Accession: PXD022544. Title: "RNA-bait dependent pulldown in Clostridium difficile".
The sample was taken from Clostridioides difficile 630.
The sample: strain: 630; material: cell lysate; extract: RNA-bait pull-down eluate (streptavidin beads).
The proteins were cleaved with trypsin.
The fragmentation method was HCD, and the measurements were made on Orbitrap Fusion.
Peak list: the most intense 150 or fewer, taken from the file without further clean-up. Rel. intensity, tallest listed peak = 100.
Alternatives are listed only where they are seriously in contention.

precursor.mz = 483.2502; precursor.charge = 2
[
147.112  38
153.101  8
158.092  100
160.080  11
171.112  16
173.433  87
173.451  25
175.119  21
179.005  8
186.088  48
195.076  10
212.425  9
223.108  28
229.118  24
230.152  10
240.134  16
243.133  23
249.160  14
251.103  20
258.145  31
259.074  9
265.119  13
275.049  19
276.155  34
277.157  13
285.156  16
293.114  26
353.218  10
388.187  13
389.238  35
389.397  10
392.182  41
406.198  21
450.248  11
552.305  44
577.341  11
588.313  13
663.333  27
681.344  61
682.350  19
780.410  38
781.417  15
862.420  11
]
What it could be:
* NAVEYLEK (confidence 99%)
Cleavages seen: 6 of 7 | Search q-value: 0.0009 | Observed mass: 964.486 Da | Residues whose order the peaks leave open: N1-A2
Ion assignments:
147.112: y(1)
158.092: a(2)
171.112: internal-AV
186.088: b(2)
229.118: internal-VE
243.133: internal-LE
249.160: internal-YL-CO
258.145: y(2)-H2O
265.119: internal-EY-CO
276.155: y(2)
277.157: internal-YL
285.156: b(3)
293.114: internal-EY
388.187: internal-EYL-H2O
389.238: y(3)
392.182: internal-VEY
406.198: internal-EYL
552.305: y(4)
663.333: y(5)-H2O
681.344: y(5)
682.350: y(5) isotope
780.410: y(6)
781.417: y(6) isotope